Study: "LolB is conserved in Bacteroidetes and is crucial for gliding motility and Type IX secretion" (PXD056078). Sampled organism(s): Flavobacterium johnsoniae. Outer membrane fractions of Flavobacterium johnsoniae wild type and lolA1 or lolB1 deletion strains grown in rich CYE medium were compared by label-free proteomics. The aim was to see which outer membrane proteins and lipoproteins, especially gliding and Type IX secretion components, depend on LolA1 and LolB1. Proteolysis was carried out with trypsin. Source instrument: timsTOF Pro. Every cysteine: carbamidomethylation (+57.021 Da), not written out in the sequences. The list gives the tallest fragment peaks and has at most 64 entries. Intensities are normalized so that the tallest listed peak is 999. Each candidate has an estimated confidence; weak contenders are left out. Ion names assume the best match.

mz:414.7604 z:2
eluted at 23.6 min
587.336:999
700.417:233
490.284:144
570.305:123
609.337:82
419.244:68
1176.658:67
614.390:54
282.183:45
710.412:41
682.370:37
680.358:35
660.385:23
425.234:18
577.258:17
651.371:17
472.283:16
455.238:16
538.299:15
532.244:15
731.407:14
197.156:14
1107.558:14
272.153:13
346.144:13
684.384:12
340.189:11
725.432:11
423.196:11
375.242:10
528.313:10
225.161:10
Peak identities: y3 +LMR (419.244); y4 +A (490.284); y5 +P (587.336); y6 +L (700.417); y5-NH3 (570.305); b2-NH3 (225.161); internal-LPA (282.183)
Likeliest peptide: KLPALMR 99%
Mods: none
Formula: C37H69N11O8S
Precursor error: +1.3 ppm
Matched intensity: 73%
Bonds covered: 4 of 6
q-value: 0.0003
Neutral mass: 827.506 Da
Stretches of unproven order: L5-R7